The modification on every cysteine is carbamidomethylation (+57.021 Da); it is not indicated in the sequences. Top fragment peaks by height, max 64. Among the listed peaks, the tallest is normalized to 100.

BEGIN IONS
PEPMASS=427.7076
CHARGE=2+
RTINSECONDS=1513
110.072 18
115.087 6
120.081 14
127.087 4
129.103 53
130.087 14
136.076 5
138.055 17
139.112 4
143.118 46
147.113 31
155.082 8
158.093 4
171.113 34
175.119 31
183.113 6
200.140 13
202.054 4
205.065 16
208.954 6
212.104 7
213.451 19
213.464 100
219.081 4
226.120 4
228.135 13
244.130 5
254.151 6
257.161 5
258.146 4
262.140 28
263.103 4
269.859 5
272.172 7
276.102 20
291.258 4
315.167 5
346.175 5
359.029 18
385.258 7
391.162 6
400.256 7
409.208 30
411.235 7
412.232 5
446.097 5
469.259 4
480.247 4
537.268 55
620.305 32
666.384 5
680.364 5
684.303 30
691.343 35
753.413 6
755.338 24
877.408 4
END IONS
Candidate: VAM(+15.99)GAFDK (prob. 0.99)
Modifications: oxidation on M3; Molecular formula: C37H59N9O12S; Calculated monoisotopic mass: 853.4004 Da; Precursor error: +0.3 ppm; Protein: Medium-chain specific acyl-CoA dehydrogenase, mitochondrial (ACADM, P11310); Residues: 272-279
Peak assignments: y1 at 147.113, y2 at 262.140, y3 at 409.208, y4 at 480.247, y5 at 537.268, y6 at 684.303, y7 at 755.338, b2 at 171.113, y1-H2O at 129.103, y1-NH3 at 130.087, y2-H2O at 244.130, y6-CH4SO at 620.305, y7-CH4SO at 691.343, b3-CH4SO at 254.151, a2 at 143.118, internal AM(+15.99)G at 276.102, internal GAFD at 391.162, immonium F at 120.081

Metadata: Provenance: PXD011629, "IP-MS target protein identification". Monoclonal antibodies were used to immunoprecipitate their target proteins from cell culture extracts, maize or zebrafish tissue lysates. The specific bands, identified by comparison with a negative antibody control on SDS-PAGE and Western blot, were excised and analysed by LC-MS/MS to identify the antigen. Enzymatic digestion was performed using trypsin. The fragments were produced by HCD.